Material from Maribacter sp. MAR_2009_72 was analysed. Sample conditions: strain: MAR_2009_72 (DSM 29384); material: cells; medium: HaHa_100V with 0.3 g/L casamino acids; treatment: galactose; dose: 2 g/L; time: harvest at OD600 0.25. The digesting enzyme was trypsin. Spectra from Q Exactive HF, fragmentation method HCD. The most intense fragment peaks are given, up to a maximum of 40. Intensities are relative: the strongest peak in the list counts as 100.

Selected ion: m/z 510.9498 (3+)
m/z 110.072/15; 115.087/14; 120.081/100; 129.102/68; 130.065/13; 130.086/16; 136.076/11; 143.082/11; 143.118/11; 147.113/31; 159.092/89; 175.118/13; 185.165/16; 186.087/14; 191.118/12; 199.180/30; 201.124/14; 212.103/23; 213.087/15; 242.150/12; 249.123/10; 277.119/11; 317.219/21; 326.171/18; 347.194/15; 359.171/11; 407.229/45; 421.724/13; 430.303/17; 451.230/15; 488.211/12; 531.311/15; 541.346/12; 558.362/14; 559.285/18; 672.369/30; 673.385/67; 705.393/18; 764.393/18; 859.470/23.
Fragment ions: 120.081 = imm. F | 129.102 = y1-H2O | 130.086 = y1-NH3 | 147.113 = y1 | 159.092 = imm. W | 191.118 = a2 | 213.087 = internal PD | 242.150 = internal QL | 317.219 = y3 | 326.171 = internal PDI | 421.724 = y7-NH3^2 | 430.303 = y4 | 558.362 = y5 | 559.285 = b5 | 672.369 = b6 | 673.385 = y6 | 859.470 = y7
Proposed peptides:
1. FAKPDIWDQLGLK | 0.99
Elemental formula: C73H111N17O19
Calculated monoisotopic mass: 1529.8242 Da
Backbone bonds with an ion: 7 of 12
Measured neutral mass: 1529.828 Da
Residues whose order the peaks leave open: F1-D5, G11-L12